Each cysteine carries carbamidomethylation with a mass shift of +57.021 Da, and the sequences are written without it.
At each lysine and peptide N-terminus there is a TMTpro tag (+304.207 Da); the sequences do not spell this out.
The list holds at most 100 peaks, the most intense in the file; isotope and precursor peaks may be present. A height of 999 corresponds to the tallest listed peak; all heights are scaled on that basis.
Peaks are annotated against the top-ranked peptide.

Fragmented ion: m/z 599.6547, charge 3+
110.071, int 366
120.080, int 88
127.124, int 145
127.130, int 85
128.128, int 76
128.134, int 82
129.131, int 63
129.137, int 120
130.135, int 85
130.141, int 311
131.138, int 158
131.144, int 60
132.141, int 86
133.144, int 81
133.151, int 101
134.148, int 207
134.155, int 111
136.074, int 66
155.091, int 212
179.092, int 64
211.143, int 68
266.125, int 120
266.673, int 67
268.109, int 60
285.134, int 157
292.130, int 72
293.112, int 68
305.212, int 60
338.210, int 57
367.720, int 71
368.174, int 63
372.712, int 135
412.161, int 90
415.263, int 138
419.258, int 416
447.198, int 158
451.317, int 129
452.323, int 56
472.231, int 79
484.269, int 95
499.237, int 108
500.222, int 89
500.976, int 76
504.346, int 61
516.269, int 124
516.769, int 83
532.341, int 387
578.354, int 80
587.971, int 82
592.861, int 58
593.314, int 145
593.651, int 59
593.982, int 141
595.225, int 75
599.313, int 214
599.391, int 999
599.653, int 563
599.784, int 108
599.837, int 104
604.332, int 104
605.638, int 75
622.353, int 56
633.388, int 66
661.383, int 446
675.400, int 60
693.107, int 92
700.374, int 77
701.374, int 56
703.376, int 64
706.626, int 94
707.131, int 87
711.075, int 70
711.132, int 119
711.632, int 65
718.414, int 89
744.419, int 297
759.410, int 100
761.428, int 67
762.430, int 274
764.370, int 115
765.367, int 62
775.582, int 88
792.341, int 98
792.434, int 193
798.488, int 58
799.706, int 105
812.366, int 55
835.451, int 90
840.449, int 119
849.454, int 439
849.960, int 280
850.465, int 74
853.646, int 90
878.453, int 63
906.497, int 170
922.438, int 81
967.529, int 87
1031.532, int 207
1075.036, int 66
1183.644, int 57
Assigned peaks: 447.198 y3+ +HQY, 922.438 y7+, 419.258 b1+ +N, 532.341 b2+ +I, 661.383 b3+ +E, 762.430 b4+ +T, 744.419 b10++, 292.130 y2-H2O+, 293.112 y2-NH3+, 504.346 a2+, 633.388 a3+, 593.982 precursor-NH3+++, 599.653 precursor+++, 500.222 int NTFH, 110.071 imm. H, 120.080 imm. F, 136.074 imm. Y, 305.212 tag ion, 127.124 reporter ion, 127.130 reporter ion, 128.128 reporter ion, 128.134 reporter ion, 129.131 reporter ion, 129.137 reporter ion, 130.135 reporter ion, 130.141 reporter ion, 131.138 reporter ion, 131.144 reporter ion, 132.141 reporter ion, 133.144 reporter ion, 133.151 reporter ion, 134.148 reporter ion, 134.155 reporter ion
Candidates: {"NIETIINTFHQY": "very strong"}
Chemical formula: C76[13C]7H126N18[15N]2O24
Theoretical neutral mass: 1795.9429 Da
Intensity explained: 41%
Source protein: Protein S100-A9 (S100A9, P06702)
Measured neutral mass: 1795.942 Da
Cleavage: one end was not made by the enzyme
Order not fixed by the main ion series: I6-F9, Q11-Y12

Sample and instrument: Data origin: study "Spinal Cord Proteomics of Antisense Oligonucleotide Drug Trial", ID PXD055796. Organism of origin: Homo sapiens. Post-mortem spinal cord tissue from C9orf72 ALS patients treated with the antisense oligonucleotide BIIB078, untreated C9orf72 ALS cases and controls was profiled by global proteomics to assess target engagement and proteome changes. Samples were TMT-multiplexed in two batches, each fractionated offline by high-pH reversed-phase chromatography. Conditions of this sample: run type: fraction series; material: spinal cord tissue; extract: high-pH reversed-phase peptide fraction; fraction: 06. Cleaved with trypsin. The peptide ions were fragmented by HCD; the mass spectrometer was Orbitrap Astral.